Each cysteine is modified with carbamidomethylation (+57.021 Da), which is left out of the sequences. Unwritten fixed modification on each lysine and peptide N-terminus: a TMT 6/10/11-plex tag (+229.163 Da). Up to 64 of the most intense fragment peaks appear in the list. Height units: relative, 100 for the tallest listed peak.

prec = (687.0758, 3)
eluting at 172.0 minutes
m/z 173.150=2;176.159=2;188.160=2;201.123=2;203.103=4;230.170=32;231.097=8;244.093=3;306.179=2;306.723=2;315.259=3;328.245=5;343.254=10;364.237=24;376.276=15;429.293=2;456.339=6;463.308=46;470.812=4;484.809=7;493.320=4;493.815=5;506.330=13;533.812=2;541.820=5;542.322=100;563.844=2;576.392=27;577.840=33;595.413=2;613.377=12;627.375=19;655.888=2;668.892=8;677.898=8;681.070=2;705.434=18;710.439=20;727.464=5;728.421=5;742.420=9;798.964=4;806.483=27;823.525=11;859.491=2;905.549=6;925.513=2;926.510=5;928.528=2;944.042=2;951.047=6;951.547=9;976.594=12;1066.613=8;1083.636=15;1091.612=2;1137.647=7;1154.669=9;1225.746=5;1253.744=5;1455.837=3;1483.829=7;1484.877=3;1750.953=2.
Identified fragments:
201.123	int VT
203.103	int TE-28
230.170	intact tag
231.097	int TE
244.093	int QD
306.723	b3^2
315.259	a1
343.254	b1
364.237	b4^2
376.276	y1
456.339	b2
463.308	y2
484.809	b6^2
533.812	b7-17^2
542.322	b7^2
576.392	y3
577.840	b8^2
595.413	b3-17
627.375	b9^2
668.892	b10-18^2
677.898	b10^2
681.070	precursor-18^3
705.434	y4
710.439	b4-17
727.464	b4
742.420	b11^2
798.964	b12^2
806.483	y5
823.525	b5-17
905.549	y6
976.594	y7
1066.613	b7-17
1083.636	b7
1091.612	y8
1137.647	b8-17
1154.669	b8
1225.746	a9
1253.744	b9
1455.837	a11
1483.829	b11
First choice: IIRDLQDAVTELSK (99%)
PTMs: only the fixed ones | Chemical formula: C85[13C]8H161N21[15N]2O28 | Mass error: -1.7 ppm | Explained intensity: 84% | Protein's organism: Homo sapiens | Measured neutral mass: 2058.206 Da | Residues whose order the peaks leave open: L5-Q6

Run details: Organism(s): Homo sapiens. The sample: material: lung tissue; clinical group: never-smoker lung adenocarcinoma without EGFR or ALK alteration; extract: tryptic peptides, high-pH reversed-phase fraction, global proteome; fraction: 9. The digesting enzyme was trypsin. Run on Q Exactive, fragmented with HCD.